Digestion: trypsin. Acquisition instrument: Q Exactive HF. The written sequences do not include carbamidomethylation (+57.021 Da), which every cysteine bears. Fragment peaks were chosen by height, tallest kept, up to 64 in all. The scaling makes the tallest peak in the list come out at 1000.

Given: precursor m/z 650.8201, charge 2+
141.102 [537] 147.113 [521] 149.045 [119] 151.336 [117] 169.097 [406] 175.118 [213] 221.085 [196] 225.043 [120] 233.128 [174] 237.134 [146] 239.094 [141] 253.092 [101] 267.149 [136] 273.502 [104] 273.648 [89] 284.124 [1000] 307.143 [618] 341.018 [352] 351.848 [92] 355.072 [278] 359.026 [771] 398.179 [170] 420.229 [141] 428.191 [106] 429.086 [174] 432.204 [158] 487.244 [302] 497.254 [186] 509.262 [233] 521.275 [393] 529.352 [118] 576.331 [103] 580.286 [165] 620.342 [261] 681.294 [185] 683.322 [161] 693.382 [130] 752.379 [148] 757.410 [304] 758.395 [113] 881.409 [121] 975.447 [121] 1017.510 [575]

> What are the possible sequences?
PADPYHVTICK [0.99]

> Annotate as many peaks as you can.
284.12	b3
307.14	y2
1017.51	y8
141.10	a2
147.11	y1
169.10	b2
521.28	y4
757.41	y6
620.34	y5
509.26	y8²⁺
681.29	b6
398.18	internal PYH
432.20	b8-H2O²⁺
237.13	internal HV
420.23	y3
881.41	b8